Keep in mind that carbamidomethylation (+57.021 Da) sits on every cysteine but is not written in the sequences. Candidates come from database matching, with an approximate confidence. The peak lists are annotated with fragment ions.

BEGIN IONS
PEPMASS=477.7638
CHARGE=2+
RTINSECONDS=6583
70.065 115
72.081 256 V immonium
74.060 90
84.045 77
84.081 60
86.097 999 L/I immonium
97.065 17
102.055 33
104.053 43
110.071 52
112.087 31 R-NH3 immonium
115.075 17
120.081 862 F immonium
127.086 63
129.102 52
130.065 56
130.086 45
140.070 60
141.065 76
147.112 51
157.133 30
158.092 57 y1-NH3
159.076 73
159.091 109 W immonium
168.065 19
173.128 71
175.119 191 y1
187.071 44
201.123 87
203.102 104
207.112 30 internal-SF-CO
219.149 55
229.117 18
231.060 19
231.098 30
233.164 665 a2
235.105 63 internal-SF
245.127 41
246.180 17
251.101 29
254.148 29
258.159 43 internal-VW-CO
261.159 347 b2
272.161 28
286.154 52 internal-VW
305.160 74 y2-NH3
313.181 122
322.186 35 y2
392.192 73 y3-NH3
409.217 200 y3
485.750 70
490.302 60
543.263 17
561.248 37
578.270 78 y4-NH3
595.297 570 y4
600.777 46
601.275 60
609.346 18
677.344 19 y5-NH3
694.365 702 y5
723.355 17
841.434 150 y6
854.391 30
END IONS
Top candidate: LFVWSFR
Match confidence: high
Modified residues: none
Chemical formula: C49H67N11O9
Intensity explained: 73%
From protein: TraB domain-containing protein (MEDL_27325, A0A8S3RWN0)
Position in protein: 329-335
Organism: Mytilus edulis

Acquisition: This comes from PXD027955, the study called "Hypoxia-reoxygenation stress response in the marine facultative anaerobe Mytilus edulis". Sample from Mytilus edulis. Recorded for this sample: material: digestive gland mitochondria; extract: phosphoprotein enrichment; treatment: hypoxia-reoxygenation (10 min anoxia, 15 min reoxygenation). Proteins were digested with trypsin. Acquisition instrument: Q Exactive.